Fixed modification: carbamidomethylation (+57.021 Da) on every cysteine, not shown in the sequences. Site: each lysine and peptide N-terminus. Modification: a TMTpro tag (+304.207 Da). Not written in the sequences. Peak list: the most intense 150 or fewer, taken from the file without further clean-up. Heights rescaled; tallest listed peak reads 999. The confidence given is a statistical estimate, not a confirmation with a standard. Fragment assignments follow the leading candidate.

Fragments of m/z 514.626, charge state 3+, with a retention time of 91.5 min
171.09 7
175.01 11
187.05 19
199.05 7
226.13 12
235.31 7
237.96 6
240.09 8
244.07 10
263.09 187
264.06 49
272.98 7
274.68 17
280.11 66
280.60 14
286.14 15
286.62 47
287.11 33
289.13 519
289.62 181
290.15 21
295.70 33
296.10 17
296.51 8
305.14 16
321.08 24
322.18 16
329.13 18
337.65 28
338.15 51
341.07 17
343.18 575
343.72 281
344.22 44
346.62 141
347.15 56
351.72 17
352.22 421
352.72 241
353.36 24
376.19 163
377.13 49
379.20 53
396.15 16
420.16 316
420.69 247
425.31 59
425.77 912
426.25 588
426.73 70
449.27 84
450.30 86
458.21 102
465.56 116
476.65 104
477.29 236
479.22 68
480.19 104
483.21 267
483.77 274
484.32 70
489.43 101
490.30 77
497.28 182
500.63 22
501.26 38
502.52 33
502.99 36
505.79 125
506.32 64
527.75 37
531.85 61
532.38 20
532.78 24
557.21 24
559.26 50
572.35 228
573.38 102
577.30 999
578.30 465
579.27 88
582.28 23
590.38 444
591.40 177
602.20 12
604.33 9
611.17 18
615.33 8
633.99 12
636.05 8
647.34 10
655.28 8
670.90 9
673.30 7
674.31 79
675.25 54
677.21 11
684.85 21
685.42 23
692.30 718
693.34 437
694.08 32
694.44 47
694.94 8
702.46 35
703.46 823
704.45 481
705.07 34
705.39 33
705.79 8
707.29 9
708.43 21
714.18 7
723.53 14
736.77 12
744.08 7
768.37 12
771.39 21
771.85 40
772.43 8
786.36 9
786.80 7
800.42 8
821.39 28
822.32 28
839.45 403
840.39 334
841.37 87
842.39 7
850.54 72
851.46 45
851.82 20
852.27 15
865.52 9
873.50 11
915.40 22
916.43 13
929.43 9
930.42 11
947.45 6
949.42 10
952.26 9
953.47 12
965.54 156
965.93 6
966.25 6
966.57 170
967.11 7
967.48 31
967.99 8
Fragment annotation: {"577.30": "y5", "425.77": "b5^2", "703.46": "b4", "692.30": "y6", "289.13": "y5^2", "704.45": "b4 13C", "578.30": "y5 13C", "590.38": "b3", "839.45": "y7", "420.16": "y7^2", "483.77": "b6^2", "572.35": "b3-H2O", "591.40": "b3 13C", "376.19": "b1", "965.54": "b6", "346.62": "y6^2", "480.19": "y4", "476.65": "y8^2", "573.38": "b3-H2O 13C", "489.43": "b2", "850.54": "b5", "531.85": "b7^2", "379.20": "y3", "377.13": "b1 13C", "851.46": "b5 13C", "582.28": "b8^2", "685.42": "b4-H2O"}
Best candidate: AITLFDPTGFR
Chance of being right: 99%
Alternatives: nothing close
PTMs: only the fixed ones; Molecular formula: C66[13C]7H113N15[15N]2O19; Monoisotopic mass: 1540.8574 Da; Share of listed intensity explained: 52%; Backbone bonds with an ion: 8 of 10; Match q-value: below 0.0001; Observed mass: 1540.856 Da

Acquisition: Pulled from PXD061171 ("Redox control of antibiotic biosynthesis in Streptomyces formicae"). The material is from Streptomyces formicae. Experimental condition: material: whole-cell biomass; medium: SFM agar; time: 5 days growth. Proteins were proteolysed with trypsin. Spectra were acquired by CID fragmentation; the instrument was Orbitrap Eclipse. Fragments were measured at unit resolution, so match them within 0.5 m/z.